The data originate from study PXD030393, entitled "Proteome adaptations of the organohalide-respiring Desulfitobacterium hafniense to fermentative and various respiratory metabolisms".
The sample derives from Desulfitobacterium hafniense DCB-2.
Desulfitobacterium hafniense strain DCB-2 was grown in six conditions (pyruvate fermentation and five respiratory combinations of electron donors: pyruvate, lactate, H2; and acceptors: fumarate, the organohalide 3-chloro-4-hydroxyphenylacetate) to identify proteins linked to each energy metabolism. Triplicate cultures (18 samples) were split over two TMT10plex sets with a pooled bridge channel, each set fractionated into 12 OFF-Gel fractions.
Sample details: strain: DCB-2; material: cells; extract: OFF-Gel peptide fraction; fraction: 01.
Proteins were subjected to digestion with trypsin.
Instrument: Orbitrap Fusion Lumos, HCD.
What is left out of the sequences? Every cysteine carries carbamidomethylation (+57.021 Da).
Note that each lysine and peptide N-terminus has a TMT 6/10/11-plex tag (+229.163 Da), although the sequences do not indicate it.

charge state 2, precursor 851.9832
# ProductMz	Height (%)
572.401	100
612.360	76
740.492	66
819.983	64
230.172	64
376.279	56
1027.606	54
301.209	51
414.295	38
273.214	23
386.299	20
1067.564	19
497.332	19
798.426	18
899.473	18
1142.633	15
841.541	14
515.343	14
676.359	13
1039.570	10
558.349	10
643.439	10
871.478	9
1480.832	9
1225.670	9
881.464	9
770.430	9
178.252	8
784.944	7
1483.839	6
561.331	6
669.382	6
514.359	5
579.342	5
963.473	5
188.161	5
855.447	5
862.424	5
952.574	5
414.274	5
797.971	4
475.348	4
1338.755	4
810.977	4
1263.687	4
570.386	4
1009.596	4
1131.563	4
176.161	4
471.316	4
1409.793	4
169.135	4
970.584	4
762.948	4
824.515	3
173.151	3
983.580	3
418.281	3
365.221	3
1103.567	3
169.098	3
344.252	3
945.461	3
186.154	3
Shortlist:
1. ALM[Oxidation]N[Deamidated]GETPAPVK [0.50]
2. AIM[Oxidation]N[Deamidated]GETPAPVK [0.50]
These differ only by I and L, which have the same mass.
Explained peaks under the best match: 572.401 = y3; 612.360 = b4-CH4SO; 740.492 = y5; 819.983 = parent-CH4SO^2; 230.172 = intact tag; 376.279 = y1; 1027.606 = y8; 301.209 = b1; 414.295 = b2; 273.214 = a1; 386.299 = a2; 1067.564 = b9-CH4SO; 497.332 = b3-CH4SO; 798.426 = b6-CH4SO; 899.473 = b7-CH4SO; 1142.633 = y9; 841.541 = y6; 676.359 = b4; 643.439 = y4; 1225.670 = y10-CH4SO; 561.331 = b3; 669.382 = b5-CH4SO; 963.473 = b7; 862.424 = b6; 952.574 = y7-H2O; 475.348 = y2; 1338.755 = y11-CH4SO; 1263.687 = b11-CH4SO; 1009.596 = y8-H2O; 1131.563 = b9; 970.584 = y7; 824.515 = y6-NH3; 365.221 = internal PAPV; 1103.567 = a9; 169.098 = internal PA; 945.461 = b7-H2O